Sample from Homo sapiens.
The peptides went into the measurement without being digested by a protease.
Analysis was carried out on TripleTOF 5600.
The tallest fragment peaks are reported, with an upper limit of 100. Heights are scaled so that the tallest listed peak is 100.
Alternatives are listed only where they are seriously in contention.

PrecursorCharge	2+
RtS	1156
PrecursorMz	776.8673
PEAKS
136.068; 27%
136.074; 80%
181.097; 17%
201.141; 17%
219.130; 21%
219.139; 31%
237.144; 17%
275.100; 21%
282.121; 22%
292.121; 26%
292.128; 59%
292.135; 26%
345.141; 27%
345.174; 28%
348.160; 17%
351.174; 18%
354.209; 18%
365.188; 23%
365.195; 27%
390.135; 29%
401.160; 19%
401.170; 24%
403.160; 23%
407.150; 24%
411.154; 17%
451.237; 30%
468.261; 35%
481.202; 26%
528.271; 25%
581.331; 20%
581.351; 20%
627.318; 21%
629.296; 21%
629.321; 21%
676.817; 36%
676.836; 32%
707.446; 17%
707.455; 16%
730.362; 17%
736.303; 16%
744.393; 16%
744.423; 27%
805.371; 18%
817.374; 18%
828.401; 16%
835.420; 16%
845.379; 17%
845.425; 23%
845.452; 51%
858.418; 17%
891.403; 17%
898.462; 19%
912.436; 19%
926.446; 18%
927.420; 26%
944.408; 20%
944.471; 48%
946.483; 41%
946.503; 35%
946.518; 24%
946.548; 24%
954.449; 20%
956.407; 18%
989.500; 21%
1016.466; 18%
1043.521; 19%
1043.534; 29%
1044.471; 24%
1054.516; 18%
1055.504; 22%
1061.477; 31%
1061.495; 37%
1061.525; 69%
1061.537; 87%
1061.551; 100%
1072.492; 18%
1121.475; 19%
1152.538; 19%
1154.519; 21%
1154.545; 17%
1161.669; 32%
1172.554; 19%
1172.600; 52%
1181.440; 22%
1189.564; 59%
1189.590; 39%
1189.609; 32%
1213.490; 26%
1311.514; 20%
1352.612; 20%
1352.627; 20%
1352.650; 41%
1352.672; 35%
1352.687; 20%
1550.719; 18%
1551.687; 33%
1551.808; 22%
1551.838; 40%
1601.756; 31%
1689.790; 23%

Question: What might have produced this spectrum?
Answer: AEYQDTTYINHVV
Conf.: firm
Next best: -

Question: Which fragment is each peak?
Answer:
* 354.209 = y3
* 468.261 = y4
* 581.331 = y5
* 744.393 = y6
* 845.452 = y7
* 946.503 = y8
* 1061.525 = y9
* 1189.590 = y10
* 1352.650 = y11
* 676.836 = y11^2
* 451.237 = y4-17
* 1043.521 = y9-18
* 1172.554 = y10-17
* 136.074 = Y immonium

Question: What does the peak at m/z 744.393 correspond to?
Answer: The peak at m/z 744.393 belongs to y6, i.e. the last 6 residues (YINHVV), charge 1+.

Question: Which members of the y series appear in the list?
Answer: y3, y4, y5, y6, y7, y8, y9, y10 and y11.

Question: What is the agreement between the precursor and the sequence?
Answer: Error in ppm: -0.3 (calculated m/z 776.8675).

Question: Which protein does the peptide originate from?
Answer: Cathepsin Z (CTSZ, Q9UBR2), residues 231 to 243.